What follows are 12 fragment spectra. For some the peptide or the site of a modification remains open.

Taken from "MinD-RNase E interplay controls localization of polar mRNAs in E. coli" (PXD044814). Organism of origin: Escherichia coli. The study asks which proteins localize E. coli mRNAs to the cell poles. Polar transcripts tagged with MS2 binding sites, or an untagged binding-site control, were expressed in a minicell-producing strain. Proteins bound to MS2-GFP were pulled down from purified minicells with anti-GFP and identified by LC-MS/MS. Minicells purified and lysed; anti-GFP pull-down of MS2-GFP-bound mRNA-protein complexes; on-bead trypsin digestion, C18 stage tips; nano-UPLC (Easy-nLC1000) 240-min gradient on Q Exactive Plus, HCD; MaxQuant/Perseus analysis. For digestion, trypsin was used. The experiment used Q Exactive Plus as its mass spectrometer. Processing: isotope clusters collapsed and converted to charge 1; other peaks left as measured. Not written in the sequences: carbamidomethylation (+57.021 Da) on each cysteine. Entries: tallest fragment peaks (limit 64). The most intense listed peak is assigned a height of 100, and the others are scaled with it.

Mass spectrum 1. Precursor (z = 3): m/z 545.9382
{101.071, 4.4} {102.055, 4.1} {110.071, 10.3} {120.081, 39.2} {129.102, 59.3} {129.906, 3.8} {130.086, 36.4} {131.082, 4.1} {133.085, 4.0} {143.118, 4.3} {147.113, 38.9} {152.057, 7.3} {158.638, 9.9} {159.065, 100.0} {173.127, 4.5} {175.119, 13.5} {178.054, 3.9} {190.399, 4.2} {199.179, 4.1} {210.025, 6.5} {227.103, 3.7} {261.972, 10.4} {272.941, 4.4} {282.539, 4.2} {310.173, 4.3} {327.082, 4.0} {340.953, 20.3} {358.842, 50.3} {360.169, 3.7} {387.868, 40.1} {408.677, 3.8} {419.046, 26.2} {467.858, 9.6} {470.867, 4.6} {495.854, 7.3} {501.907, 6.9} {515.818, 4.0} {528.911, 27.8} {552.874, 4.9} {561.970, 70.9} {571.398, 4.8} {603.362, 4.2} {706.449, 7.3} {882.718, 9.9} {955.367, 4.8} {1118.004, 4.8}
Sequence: not identified

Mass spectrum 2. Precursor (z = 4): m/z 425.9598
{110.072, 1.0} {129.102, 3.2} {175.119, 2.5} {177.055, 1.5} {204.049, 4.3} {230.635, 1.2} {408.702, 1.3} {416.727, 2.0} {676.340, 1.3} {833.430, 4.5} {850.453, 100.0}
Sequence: EPEGHYGLNIMRER
Probability: 0.30
Other candidates: something unlisted - 0.70
Explained peaks: H immonium at 110.072; y1 at 175.119; y3 2+ at 230.635

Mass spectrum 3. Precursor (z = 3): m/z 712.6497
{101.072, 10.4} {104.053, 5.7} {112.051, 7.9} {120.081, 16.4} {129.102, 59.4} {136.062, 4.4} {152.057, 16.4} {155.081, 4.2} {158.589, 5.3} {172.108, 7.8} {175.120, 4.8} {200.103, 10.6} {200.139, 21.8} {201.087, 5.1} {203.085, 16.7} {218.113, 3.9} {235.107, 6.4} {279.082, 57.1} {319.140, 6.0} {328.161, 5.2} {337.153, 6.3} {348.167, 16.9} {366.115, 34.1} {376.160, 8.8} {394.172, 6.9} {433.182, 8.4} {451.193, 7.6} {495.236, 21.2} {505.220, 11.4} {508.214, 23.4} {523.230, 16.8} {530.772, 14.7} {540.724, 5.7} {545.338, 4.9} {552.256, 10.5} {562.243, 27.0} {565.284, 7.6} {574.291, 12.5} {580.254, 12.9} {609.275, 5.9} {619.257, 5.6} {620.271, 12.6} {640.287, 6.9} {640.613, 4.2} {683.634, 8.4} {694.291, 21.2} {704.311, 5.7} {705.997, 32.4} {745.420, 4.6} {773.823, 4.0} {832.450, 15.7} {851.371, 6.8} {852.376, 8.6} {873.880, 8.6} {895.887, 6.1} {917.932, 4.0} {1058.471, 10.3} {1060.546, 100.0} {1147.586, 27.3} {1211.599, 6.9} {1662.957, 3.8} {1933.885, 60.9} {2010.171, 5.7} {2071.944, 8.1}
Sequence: unknown

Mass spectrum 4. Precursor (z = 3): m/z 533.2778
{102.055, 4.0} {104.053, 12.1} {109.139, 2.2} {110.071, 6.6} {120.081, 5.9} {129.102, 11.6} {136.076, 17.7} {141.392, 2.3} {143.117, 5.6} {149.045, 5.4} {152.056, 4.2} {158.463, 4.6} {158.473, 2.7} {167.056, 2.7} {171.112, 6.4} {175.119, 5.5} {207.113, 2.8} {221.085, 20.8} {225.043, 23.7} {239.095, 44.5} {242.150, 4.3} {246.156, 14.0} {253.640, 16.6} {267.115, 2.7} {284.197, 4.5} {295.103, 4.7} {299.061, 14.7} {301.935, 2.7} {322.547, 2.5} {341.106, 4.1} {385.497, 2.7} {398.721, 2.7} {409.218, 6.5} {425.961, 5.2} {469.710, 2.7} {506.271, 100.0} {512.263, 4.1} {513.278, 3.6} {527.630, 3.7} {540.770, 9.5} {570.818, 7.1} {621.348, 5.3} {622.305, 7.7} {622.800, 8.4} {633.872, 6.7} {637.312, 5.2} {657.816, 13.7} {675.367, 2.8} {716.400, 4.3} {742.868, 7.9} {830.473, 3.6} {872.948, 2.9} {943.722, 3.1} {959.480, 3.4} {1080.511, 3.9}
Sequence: LGLAYGGDGYDKQLK
Probability: 0.75
Other candidates: something unlisted - 0.25
Explained peaks: y1-H2O at 129.102; Y immonium at 136.076; a2 at 143.117; b2 at 171.112; b3 at 284.197; y9 2+ at 512.263; y10 2+ at 540.770; y11 2+ at 622.305; y12 2+ at 657.816; y14 2+ at 742.868; y10 at 1080.511

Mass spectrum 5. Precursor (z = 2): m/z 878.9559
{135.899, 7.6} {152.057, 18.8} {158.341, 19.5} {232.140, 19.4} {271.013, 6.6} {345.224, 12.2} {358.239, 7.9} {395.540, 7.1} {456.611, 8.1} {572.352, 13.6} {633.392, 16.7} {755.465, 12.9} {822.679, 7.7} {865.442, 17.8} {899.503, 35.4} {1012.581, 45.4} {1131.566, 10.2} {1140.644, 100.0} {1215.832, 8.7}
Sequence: unassigned

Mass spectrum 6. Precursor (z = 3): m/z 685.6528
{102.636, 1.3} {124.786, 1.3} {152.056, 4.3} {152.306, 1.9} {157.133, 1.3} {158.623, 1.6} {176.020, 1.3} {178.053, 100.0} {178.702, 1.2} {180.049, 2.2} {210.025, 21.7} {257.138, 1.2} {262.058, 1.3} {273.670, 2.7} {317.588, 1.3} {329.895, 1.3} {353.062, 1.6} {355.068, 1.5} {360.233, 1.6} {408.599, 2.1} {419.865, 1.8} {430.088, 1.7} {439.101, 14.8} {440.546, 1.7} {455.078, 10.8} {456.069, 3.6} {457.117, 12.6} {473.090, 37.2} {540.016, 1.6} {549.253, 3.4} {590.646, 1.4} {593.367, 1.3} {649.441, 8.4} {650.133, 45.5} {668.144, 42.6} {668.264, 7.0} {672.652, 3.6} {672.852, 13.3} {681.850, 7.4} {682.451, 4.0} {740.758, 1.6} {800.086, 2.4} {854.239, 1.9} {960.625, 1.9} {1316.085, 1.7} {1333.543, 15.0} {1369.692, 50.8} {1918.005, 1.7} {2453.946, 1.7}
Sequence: ESDDSCCRLIPEGYILK
Probability: 0.35
Other candidates: something unlisted - 0.65
Explained peaks: y5 at 593.367; b7 at 854.239; b11 at 1333.543

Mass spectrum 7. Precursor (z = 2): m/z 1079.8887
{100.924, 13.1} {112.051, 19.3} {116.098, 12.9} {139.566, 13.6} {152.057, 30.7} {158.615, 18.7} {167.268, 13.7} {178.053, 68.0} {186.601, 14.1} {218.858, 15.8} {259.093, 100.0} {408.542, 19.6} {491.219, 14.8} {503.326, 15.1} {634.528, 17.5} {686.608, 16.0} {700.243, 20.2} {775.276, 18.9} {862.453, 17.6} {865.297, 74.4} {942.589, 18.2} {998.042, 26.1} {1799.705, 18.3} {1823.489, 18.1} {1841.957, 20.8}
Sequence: not identified

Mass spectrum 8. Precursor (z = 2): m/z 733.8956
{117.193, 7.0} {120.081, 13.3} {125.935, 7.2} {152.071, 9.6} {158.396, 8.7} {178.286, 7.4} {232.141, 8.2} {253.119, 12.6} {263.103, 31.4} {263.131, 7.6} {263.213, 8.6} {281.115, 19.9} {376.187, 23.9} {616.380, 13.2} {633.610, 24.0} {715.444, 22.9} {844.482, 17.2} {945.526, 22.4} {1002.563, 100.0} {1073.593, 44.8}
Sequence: unassigned

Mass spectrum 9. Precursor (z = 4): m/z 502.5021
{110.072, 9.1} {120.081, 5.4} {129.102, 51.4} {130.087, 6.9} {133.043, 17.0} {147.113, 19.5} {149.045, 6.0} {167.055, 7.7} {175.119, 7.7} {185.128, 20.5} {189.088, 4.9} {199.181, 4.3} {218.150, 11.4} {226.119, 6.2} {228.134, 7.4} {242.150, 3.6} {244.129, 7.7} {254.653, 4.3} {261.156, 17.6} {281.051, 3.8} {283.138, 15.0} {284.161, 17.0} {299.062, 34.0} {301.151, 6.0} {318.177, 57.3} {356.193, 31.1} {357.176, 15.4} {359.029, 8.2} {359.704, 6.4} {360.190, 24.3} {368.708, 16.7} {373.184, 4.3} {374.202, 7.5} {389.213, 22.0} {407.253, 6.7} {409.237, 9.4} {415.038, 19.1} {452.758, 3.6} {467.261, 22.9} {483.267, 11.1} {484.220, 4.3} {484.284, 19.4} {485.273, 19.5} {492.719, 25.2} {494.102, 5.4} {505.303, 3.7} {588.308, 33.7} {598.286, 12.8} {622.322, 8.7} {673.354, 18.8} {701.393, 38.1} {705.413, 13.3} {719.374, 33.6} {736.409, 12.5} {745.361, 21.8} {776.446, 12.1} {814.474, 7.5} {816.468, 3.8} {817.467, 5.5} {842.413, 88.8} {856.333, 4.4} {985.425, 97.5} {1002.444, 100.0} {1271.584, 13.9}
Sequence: no reliable match

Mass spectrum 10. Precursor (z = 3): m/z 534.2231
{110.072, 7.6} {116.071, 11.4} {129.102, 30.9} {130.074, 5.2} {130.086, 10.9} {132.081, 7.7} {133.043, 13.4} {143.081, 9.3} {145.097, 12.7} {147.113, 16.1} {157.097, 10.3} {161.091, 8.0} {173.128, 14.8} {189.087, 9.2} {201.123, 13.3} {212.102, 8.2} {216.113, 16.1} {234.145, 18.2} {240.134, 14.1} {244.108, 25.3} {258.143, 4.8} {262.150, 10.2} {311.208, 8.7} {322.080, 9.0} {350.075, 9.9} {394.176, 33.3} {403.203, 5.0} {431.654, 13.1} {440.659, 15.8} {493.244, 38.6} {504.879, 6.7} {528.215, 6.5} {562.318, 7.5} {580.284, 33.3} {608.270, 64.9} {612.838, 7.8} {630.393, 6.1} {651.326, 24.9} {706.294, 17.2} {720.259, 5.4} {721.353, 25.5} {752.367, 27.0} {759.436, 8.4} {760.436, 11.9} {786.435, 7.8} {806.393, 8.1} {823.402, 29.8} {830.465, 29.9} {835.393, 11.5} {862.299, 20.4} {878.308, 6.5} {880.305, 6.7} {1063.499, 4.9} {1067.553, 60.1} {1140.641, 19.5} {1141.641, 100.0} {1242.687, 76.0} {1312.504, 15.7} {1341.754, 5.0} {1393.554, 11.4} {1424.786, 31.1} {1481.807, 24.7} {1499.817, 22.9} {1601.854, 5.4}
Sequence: unknown

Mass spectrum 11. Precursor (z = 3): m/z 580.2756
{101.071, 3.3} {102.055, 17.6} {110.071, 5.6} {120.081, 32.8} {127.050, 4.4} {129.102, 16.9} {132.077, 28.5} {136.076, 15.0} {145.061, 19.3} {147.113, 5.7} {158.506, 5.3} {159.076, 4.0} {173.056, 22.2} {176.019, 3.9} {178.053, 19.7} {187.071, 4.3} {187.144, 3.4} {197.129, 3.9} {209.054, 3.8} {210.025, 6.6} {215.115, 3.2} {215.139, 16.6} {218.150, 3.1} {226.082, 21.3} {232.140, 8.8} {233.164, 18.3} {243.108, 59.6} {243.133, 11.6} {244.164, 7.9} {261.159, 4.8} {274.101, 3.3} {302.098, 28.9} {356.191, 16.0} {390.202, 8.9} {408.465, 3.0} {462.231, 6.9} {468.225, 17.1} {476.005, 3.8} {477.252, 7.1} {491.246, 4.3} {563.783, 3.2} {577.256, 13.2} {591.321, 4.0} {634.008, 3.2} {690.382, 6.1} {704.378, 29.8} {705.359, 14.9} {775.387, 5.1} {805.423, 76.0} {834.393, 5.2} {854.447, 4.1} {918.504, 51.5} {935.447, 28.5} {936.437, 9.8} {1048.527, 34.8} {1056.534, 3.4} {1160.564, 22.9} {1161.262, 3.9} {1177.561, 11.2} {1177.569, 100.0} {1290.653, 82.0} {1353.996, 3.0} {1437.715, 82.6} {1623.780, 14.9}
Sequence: unassigned

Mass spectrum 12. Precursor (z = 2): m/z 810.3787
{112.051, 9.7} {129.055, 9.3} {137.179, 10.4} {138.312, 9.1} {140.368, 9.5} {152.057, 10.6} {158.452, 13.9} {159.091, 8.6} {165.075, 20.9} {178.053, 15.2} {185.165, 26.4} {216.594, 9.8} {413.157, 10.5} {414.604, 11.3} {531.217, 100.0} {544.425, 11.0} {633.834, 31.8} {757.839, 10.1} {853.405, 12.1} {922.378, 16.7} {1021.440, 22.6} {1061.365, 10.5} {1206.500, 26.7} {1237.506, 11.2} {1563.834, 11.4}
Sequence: not identified